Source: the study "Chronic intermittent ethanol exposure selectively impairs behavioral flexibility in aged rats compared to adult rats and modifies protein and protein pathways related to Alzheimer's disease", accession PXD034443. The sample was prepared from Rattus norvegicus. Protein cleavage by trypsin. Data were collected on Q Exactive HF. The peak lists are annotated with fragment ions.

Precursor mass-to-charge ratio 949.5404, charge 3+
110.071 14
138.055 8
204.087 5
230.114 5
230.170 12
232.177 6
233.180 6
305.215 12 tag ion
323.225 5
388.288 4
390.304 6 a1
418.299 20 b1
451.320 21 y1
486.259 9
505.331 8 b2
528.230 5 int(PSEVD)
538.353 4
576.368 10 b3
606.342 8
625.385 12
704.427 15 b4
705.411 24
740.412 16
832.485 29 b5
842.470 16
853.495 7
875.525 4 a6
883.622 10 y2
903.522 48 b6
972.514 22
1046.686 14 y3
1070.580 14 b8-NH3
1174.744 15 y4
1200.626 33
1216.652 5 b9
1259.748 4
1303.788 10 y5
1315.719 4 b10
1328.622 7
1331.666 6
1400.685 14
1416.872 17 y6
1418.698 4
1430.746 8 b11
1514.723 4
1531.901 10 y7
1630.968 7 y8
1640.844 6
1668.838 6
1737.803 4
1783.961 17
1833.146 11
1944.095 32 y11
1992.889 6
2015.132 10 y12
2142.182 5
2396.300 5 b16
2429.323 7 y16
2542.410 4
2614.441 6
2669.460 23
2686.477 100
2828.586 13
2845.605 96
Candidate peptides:
- (+304.21)-ISAQQAPSEVDLEQYK(+304.21)K(+304.21) - very strong
PTMs: a TMTpro tag on the N-terminus, a TMTpro tag on K16 and a TMTpro tag on K17; Explained intensity: 39%; Protein match: Sec1 family domain-containing protein 1 (Scfd1, Q62991); Residues: 457-473; Protein's organism: Rattus norvegicus; Observed mass: 2845.599 Da; Cleavage: one end was not made by the enzyme; Stretches of unproven order: P7-E9